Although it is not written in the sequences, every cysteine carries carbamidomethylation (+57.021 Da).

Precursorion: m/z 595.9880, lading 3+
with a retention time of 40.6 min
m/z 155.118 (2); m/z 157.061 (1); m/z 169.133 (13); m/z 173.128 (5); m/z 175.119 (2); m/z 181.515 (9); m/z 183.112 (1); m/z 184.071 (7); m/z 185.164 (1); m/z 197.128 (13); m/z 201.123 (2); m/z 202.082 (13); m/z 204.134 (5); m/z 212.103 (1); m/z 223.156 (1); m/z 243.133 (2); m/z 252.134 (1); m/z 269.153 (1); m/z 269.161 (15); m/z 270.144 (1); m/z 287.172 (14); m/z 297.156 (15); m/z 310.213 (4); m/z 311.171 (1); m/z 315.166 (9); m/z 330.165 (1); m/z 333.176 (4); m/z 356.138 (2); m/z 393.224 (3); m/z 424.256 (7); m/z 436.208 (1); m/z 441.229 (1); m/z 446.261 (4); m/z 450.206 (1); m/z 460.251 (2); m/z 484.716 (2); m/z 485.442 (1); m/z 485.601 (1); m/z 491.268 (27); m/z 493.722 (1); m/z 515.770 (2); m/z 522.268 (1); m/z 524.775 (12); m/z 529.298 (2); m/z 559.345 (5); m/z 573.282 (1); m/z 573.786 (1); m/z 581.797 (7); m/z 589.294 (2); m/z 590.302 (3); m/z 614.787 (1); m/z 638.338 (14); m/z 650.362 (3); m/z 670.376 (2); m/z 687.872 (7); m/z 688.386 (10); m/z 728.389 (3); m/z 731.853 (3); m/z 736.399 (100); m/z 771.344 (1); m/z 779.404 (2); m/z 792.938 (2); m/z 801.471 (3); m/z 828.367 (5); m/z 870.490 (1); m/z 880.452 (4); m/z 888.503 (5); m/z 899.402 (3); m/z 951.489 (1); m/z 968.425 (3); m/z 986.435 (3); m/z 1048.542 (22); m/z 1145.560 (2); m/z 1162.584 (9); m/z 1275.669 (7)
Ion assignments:
* 169.133 = internal PV-28
* 173.128 = internal SL-28
* 175.119 = y1
* 183.112 = internal SL-18
* 184.071 = b3-18
* 197.128 = internal PV
* 201.123 = internal SL
* 202.082 = b3
* 212.103 = internal NP
* 252.134 = internal PAT-18
* 270.144 = internal PAT
* 287.172 = a4
* 297.156 = b4-18
* 310.213 = internal LPV
* 315.166 = b4
* 393.224 = y3
* 424.256 = internal PVIN
* 515.770 = y9-18^2
* 522.268 = y4
* 524.775 = y9^2
* 573.282 = y10-17^2
* 573.786 = y10-17^2 isotope
* 581.797 = y10^2
* 638.338 = y11^2
* 650.362 = y5
* 687.872 = y12^2
* 736.399 = y13^2
* 779.404 = y6
* 792.938 = y14^2
* 880.452 = y7
* 951.489 = y8
* 1048.542 = y9
* 1145.560 = y10-17
* 1162.584 = y10
* 1275.669 = y11
Potential peptides:
1. GGSLPVINPATEKEFAR | 0.99
PTMs: none; Error: +0.0 ppm; Bonds covered: 13 of 16; Species: Chlamydomonas reinhardtii

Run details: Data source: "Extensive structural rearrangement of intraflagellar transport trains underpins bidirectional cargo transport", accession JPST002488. The sample was taken from Chlamydomonas reinhardtii. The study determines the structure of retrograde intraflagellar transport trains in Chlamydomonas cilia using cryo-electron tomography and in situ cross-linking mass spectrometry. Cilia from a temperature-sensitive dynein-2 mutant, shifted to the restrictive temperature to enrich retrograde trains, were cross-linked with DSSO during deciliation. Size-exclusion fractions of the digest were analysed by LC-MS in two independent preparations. Protein cleavage by trypsin. Which instrument? Orbitrap Eclipse.